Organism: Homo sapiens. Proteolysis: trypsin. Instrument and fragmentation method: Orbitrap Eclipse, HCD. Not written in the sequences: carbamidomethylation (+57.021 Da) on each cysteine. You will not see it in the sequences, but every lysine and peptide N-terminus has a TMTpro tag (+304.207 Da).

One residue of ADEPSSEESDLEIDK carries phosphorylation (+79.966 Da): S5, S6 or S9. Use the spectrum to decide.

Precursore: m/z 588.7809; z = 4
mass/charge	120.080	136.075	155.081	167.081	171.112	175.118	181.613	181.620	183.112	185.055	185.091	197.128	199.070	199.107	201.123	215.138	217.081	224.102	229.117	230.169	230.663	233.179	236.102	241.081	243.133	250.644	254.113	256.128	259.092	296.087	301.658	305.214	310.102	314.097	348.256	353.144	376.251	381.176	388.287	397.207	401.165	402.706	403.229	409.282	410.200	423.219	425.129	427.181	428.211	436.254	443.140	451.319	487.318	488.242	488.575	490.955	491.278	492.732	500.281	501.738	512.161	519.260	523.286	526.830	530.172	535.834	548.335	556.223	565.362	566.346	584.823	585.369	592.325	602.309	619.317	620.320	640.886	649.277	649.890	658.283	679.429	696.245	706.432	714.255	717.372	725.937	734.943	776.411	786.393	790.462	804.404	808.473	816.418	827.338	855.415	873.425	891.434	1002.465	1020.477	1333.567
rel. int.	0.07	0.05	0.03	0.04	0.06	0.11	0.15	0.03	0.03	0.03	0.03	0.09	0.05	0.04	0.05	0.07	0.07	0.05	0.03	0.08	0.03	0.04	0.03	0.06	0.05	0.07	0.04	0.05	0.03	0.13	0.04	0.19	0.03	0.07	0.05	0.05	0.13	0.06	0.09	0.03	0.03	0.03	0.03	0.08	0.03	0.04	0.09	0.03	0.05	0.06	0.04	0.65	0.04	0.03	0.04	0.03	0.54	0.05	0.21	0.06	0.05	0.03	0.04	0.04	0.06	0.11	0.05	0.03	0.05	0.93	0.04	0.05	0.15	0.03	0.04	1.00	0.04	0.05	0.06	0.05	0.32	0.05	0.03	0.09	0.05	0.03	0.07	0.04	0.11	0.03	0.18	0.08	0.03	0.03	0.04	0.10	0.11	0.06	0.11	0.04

The site that agrees with b6 at 891.434 and b7 at 1020.477 is S9 and not S6. The ion evidence from b5 at 804.404, b6 at 891.434 and b7 at 1020.477 matches a modified S9 and not a modification on S5. The site is S9, that is, ADEPSSEES(+79.97)DLEIDK.

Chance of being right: 95%
Fragment ions:
  451.319 y1
  566.346 y2
  679.429 y3
  808.473 y4
  376.251 b1
  491.278 b2
  620.320 b3
  717.372 b4
  804.404 b5
  891.434 b6
  1020.477 b7
  548.335 y2-H2O
  790.462 y4-H2O
  602.309 b3-H2O
  786.393 b5-H2O
  873.425 b6-H2O
  1002.465 b7-H2O
  1333.567 b10-H3PO4
  348.256 a1
  592.325 a3
  776.411 a5
  167.081 PS-H2O internal
  185.091 PS internal
  199.070 SE-H2O internal
  201.123 DL-CO internal
  215.138 LE-CO internal
  217.081 SE internal
  229.117 DL internal
  241.081 EE-H2O internal
  243.133 LE internal
  259.092 EE internal
  401.165 EPSS internal
  305.214 intact tag